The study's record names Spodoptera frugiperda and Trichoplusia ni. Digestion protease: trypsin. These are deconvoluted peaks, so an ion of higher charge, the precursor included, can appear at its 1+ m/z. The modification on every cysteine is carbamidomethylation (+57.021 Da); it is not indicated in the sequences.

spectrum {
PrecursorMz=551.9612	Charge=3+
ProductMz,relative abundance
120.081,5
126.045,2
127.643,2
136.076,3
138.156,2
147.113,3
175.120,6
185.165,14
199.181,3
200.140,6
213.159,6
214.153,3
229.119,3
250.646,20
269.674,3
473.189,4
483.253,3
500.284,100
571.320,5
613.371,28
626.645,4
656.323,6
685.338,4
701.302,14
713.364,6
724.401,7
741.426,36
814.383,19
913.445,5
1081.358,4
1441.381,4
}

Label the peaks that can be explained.
y1 175.12
a2 185.17
b2 213.16
internal VE 229.12
y4(2+) 250.65
internal EIDD 473.19
y4-17 483.25
y4 500.28
y5 613.37
b6 685.34
y6-17 724.40
y6 741.43
b7 814.38
b8 913.45

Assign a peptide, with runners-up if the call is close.
IVEIDDEVQIPVER (0.99)

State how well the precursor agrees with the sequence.
From the calculated m/z, 551.9613, an error of -0.2 ppm follows.